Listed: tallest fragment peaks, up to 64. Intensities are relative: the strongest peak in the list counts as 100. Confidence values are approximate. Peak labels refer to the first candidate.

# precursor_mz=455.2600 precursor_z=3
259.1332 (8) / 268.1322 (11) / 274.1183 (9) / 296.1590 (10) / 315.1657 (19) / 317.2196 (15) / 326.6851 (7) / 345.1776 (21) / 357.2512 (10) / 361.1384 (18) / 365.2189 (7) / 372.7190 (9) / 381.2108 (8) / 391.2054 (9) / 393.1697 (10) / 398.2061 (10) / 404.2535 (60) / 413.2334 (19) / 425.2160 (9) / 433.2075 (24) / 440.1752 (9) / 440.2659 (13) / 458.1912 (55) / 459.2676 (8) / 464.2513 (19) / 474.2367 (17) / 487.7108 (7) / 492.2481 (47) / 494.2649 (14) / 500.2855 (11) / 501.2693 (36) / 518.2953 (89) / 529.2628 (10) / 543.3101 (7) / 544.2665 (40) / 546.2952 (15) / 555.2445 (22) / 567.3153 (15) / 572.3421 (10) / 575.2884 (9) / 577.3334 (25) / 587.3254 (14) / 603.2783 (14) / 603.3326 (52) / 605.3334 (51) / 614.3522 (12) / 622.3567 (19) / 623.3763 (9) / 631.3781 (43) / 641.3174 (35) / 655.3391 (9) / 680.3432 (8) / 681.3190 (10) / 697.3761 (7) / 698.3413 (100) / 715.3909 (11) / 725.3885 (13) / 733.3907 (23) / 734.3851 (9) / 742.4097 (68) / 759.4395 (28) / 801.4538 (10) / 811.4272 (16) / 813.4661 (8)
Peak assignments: 317.2196 y3 +LGK | 404.2535 y4 +S | 518.2953 y5 +N | 631.3781 y6 +I | 759.4395 y7 +Q | 345.1776 b3 +SKE | 492.2481 b4 +F | 605.3334 b5 +L | 733.3907 b6 +Q | 500.2855 y5-18 | 501.2693 y5-17 | 614.3522 y6-17 | 742.4097 y7-17 | 474.2367 b4-18 | 587.3254 b5-18 | 464.2513 a4 | 577.3334 a5 | 315.1657 INS internal
Suggested sequence: SKEFLQINSLGK
Match confidence: confident
Close rivals: none found
Molecular formula: C61H102N16O19
Monoisotopic mass: 1362.7507 Da
Explained intensity: 45%
Bonds covered: 7 of 11
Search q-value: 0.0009
Precursor neutral mass: 1362.758 Da
Residues the ladder does not order: S1-E3, L10-K12

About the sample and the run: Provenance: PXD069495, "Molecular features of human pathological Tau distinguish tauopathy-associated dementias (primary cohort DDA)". The analysed material came from Homo sapiens. Sample details: material: cerebral cortex; clinical group: Alzheimer disease; extract: sarkosyl-insoluble fraction. The protein sample was treated with trypsin for digestion. Run on timsTOF Pro.